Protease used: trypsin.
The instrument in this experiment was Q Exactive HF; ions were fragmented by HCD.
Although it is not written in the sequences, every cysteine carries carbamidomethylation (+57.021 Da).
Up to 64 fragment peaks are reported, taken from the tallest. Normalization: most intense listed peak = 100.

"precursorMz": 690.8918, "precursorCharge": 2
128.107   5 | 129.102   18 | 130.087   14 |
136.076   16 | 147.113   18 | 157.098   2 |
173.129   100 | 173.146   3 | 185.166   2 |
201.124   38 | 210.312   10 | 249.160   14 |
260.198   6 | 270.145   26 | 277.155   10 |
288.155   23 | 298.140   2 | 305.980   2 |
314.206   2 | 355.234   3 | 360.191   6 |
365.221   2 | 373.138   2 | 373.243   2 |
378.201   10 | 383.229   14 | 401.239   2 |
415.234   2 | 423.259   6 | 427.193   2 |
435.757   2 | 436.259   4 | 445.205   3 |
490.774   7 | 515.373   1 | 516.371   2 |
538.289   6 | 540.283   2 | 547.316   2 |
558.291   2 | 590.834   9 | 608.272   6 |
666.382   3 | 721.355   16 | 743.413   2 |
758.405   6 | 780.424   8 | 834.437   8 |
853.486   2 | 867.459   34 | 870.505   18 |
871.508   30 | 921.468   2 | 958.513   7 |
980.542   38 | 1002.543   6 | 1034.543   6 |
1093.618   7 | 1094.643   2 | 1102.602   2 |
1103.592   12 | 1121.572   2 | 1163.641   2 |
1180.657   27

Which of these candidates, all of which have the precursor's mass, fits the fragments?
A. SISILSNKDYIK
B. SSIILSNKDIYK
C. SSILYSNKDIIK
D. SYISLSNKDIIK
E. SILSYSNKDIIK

A = SISILSNKDYIK.

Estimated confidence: 99%
Explained peaks:
y1-H2O	129.10
y1-NH3	130.09
Y immonium	136.08
y1	147.11
a2	173.13
b2	201.12
int YI-CO	249.16
y2	260.20
b3-H2O	270.15
int YI	277.16
b3	288.16
int ISI	314.21
a4	373.24
b4-H2O	383.23
b4	401.24
y3	423.26
int SNKD	445.21
y8²⁺	490.77
y4	538.29
y9²⁺	547.32
y10²⁺	590.83
y5	666.38
y6	780.42
y7	867.46
b9	958.51
y8	980.54
y9	1093.62
b10	1121.57
y10-NH3	1163.64
y10	1180.66